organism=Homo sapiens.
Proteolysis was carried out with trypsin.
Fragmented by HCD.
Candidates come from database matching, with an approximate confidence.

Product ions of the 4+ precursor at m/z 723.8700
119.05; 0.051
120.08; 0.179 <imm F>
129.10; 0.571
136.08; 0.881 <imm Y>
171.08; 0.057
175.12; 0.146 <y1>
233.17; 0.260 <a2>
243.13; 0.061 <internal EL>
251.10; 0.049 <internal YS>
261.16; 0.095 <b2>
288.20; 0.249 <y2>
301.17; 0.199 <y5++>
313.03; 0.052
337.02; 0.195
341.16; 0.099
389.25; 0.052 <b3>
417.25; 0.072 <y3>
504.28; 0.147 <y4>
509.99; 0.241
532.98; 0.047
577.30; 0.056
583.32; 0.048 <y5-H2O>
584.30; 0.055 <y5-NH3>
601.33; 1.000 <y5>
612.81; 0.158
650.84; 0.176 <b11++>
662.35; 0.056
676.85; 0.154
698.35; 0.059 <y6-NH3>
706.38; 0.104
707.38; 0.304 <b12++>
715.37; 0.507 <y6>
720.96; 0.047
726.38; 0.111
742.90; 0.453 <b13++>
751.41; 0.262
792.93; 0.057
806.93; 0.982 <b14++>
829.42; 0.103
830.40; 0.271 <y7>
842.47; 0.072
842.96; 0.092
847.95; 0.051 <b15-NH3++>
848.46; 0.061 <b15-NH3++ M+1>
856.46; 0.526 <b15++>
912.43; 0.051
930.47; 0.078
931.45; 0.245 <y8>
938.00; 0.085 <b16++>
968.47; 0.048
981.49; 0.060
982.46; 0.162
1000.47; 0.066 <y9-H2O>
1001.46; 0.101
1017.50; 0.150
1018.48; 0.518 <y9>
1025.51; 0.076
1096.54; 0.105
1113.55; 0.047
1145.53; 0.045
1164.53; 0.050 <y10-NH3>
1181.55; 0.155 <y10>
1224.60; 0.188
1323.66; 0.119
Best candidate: FIKPLSNAYHELAQVYSTN[Deamidated]NPSELR (very strong, 98%)
Modified residues: deamidation on N19 | Molecular formula: C130H198N34O41 | Precursor mass error: +1.9 ppm | Matched intensity: 68% | Bond coverage: 16 of 24 | Protein: COP9 signalosome complex subunit 3 (COPS3, Q9UNS2) | Residues: 252-276